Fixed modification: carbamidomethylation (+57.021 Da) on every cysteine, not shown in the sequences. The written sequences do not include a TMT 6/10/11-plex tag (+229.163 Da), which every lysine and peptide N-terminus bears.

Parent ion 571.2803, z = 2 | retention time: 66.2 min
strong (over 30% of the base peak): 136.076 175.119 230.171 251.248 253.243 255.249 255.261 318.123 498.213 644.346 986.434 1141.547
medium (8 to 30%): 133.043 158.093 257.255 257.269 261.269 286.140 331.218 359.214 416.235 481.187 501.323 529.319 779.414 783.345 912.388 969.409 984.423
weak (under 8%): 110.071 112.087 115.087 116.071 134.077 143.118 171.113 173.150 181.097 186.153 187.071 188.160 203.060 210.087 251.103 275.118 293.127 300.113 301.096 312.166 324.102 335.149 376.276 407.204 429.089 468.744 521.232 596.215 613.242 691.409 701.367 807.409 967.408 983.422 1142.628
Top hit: EGLDYCR
Confidence in the match: 99%
Modified residues: only the fixed ones
Molecular formula: C45[13C]4H77N12[15N]O16S
Theoretical neutral mass: 1140.5436 Da
Cleavages seen: 6 of 6
Organism: Cyprinodon variegatus
Precursor neutral mass: 1140.546 Da
Residues the ladder does not order: none
Fragment annotation: 644.346 [b4+]; 498.213 [y3+]; 136.076 [immonium Y]; 175.119 [y1+]; 1141.547 [parent+]; 230.171 [cleaved tag]; 318.123 [y2-NH3+]; 783.345 [y6+]; 133.043 [immonium C(cam)]; 416.235 [b2+]; 529.319 [b3+]; 359.214 [b1+]; 158.093 [y1-NH3+]; 331.218 [a1+]; 286.140 [int(GLD)]; 779.414 [a5+]; 481.187 [y3-NH3+]; 501.323 [a3+]; 112.087 [immonium R-NH3]; 335.149 [y2+]; 807.409 [b5+]; 596.215 [y4-NH3+]; 613.242 [y4+]

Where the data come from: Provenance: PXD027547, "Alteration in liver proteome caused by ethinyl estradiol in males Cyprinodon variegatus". Sample species: Cyprinodon variegatus. Sample conditions: run type: fraction series; material: liver; sex: male; TMT mix: 5 ethinyl estradiol 100 ng/L pools and 5 solvent control (DMSO) pools; time: 7 days exposure. Protein digestion was performed with trypsin. The mass spectrometer used for acquisition was LTQ Orbitrap Elite.